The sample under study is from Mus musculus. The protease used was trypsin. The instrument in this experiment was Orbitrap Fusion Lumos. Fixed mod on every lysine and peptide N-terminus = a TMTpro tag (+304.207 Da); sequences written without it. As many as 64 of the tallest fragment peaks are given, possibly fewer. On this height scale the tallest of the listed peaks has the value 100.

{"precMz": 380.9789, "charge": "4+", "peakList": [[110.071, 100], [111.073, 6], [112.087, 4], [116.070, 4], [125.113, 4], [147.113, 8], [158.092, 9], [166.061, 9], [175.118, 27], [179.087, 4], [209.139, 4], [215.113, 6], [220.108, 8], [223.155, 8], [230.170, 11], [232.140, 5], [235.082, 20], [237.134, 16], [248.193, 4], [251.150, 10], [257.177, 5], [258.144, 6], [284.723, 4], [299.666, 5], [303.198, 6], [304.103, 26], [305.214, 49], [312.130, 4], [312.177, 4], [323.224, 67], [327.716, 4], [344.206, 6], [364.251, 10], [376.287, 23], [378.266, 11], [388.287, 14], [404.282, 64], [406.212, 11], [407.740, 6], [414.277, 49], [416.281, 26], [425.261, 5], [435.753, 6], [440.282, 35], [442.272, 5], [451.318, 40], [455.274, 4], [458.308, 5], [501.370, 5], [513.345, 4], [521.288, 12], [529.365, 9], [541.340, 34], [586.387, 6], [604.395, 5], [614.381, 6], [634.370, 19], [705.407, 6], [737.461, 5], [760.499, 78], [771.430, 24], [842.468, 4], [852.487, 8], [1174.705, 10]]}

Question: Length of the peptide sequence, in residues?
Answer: The peptide is 8 residues long.

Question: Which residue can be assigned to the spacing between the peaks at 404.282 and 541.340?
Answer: The gap amounts to 137.058; the matching residue is histidine (H) at residue mass 137.059.

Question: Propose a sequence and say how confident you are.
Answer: VHLTDAEK (near certain)

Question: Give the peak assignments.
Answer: y1 = 451.32, b1 = 404.28, b2 = 541.34, b3²⁺ = 327.72, b5²⁺ = 435.75, y3-NH3 = 634.37, b4-H2O = 737.46, b5-H2O = 852.49, a1 = 376.29, a2 = 513.35, imm H = 110.07, whole tag = 305.21, imm H iso1 = 111.07

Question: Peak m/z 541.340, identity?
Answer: Assignment for m/z 541.340: b2, i.e. the first 2 residues (VH), charge 1+.

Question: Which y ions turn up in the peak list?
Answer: y1.

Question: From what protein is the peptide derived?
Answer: Hemoglobin subunit beta-2 (Hbb-b2, P02089), residues 2 to 9; number of other genes with the same peptide: 7.

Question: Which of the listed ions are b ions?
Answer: b1, b2, b3 and b5.